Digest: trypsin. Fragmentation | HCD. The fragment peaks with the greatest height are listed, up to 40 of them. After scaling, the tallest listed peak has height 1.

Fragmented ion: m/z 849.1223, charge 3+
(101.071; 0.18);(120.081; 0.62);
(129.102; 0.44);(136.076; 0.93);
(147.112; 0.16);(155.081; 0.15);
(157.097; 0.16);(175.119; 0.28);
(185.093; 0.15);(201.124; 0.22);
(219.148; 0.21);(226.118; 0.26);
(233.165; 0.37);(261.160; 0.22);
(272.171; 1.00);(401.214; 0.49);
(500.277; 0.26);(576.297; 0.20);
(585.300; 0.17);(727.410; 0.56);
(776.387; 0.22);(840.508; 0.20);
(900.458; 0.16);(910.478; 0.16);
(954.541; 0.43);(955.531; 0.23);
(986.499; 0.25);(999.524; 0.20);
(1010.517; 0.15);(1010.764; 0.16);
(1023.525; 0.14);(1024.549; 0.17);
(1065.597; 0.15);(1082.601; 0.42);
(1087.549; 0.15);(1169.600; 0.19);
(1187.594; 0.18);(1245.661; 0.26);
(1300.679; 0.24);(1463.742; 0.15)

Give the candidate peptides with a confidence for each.
FIPREEQVSTLYQNINLVEPR
Estimated probability: 99%

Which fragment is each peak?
[(101.071, "immonium Q"), (120.081, "immonium F"), (136.076, "immonium Y"), (175.119, "y(1)"), (233.165, "a(2)"), (261.160, "b(2)"), (272.171, "y(2)"), (401.214, "y(3)"), (500.277, "y(4)"), (585.300, "b(10)-H2O++"), (727.410, "y(6)"), (840.508, "y(7)"), (900.458, "b(7)"), (954.541, "y(8)"), (999.524, "b(8)"), (1023.525, "b(17)++"), (1082.601, "y(9)"), (1169.600, "b(10)-H2O"), (1187.594, "b(10)"), (1245.661, "y(10)"), (1300.679, "b(11)"), (1463.742, "b(12)")]